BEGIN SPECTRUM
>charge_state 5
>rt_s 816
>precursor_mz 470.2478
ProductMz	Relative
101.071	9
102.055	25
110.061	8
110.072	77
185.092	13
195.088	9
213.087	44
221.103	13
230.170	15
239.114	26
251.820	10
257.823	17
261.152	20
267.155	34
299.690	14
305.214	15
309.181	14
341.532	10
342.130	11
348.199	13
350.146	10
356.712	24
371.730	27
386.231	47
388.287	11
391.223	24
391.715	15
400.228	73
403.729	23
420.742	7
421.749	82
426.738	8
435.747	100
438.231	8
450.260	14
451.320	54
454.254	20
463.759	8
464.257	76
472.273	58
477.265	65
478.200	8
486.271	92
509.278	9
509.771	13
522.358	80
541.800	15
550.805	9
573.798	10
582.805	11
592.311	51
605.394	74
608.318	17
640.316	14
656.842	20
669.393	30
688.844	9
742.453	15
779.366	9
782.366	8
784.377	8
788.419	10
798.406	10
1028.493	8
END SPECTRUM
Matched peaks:
451.320 → y(1)
522.358 → y(2)
669.393 → y(3)
403.729 → y(4)²⁺
454.254 → y(5)²⁺
582.805 → y(7)²⁺
640.316 → y(8)²⁺
688.844 → y(9)²⁺
299.690 → b(2)²⁺
356.712 → b(3)²⁺
400.228 → b(4)²⁺
267.155 → b(4)³⁺
435.747 → b(5)²⁺
486.271 → b(6)²⁺
592.311 → b(8)²⁺
605.394 → y(3)-CH4SO
742.453 → y(4)-CH4SO
371.730 → y(4)-CH4SO²⁺
509.278 → y(6)-H2O²⁺
509.771 → y(6)-NH3²⁺
550.805 → y(7)-CH4SO²⁺
573.798 → y(7)-H2O²⁺
608.318 → y(8)-CH4SO²⁺
656.842 → y(9)-CH4SO²⁺
348.199 → b(3)-NH3²⁺
391.223 → b(4)-H2O²⁺
391.715 → b(4)-NH3²⁺
426.738 → b(5)-H2O²⁺
477.265 → b(6)-H2O²⁺
185.092 → int PD-CO
213.087 → int PD
221.103 → int TH-H2O
239.114 → int TH
342.130 → int PDE
101.071 → immonium Q
102.055 → immonium E
110.072 → immonium H
305.214 → cleaved tag
Peptide matches:
1) [+304.2071]-RHNSATPDEQTHM[+15.9949]AK[+304.2071] - secure, 99%
Calculated mass: 2346.1996 Da; Precursor mass error: +1.3 ppm; Intensity explained: 70%; Bond coverage: 12 of 14; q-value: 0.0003; Observed mass: 2346.203 Da; Order not shown by the fragments: R1-H2, E9-Q10

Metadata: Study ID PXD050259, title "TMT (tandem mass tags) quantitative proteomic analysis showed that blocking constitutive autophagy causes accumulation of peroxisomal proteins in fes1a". The sample material stems from Arabidopsis thaliana. Digestion was done with trypsin. Acquired on Q Exactive HF with HCD.